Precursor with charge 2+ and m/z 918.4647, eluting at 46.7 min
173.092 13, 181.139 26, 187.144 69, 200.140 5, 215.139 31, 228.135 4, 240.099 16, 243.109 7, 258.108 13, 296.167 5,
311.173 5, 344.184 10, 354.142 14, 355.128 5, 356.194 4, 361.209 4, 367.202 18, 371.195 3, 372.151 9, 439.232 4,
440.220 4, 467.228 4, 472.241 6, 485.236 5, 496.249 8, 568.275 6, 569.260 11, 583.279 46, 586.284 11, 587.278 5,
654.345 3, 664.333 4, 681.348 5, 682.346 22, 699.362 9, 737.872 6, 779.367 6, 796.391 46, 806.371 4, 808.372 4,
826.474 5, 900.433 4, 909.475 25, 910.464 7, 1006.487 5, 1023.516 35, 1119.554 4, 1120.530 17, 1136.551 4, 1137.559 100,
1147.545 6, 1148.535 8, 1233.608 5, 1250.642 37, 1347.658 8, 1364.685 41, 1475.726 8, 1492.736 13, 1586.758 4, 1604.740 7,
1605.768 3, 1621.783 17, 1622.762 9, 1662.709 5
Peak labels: 181.14 -> y(1) +R(+6.02), 296.17 -> y(2) +D, 367.20 -> y(3) +A, 496.25 -> y(4) +E, 583.28 -> y(5) +S, 682.35 -> y(6) +V, 796.39 -> y(7) +N, 909.48 -> y(8) +L, 1023.52 -> y(9) +N, 1137.56 -> y(10) +N, 1250.64 -> y(11) +I, 1364.69 -> y(12) +N, 1492.74 -> y(13) +Q, 1621.78 -> y(14) +E, 215.14 -> b(2) +TI, 344.18 -> b(3) +E, 472.24 -> b(4) +Q, 586.28 -> b(5) +N, 699.36 -> b(6) +I, 664.33 -> y(6)-H2O, 779.37 -> y(7)-NH3, 1006.49 -> y(9)-NH3, 1119.55 -> y(10)-H2O, 1120.53 -> y(10)-NH3, 1233.61 -> y(11)-NH3, 1347.66 -> y(12)-NH3, 1475.73 -> y(13)-NH3, 737.87 -> y(13)-H2O²⁺, 568.28 -> b(5)-H2O, 569.26 -> b(5)-NH3, 187.14 -> a(2), 200.14 -> internal-NI-CO, 228.14 -> internal-NI, 240.10 -> internal-EQ-H2O, 243.11 -> internal-QN, 258.11 -> internal-EQ, 354.14 -> internal-EQN-H2O, 356.19 -> internal-QNI, 371.20 -> internal-IEQ, 372.15 -> internal-EQN, 485.24 -> internal-IEQN
Candidate: TIEQNINNLNVSEADR(+6.02) (almost certain, 99%)
Chemical formula: C68[13C]6H124N24O30
Monoisotopic mass: 1834.9116 Da
Mass error: +1.7 ppm
Explained intensity: 86%
Bond coverage: 14 of 15
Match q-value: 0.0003
Measured neutral mass: 1834.915 Da
Residues whose order the peaks leave open: T1-I2

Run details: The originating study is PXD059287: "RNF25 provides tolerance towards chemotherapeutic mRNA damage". The sample was sourced from Homo sapiens. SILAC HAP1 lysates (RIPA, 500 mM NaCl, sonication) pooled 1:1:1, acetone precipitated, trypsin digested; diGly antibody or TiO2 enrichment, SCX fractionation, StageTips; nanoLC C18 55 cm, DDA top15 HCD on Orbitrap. Sample conditions: strain: HAP1; material: cells; dose: 5 µM; time: 4 hours; extract: diGly (ubiquitin remnant) peptide enrichment. The peptides come from proteins digested with trypsin. Instrument: Q Exactive Plus; fragmentation: HCD.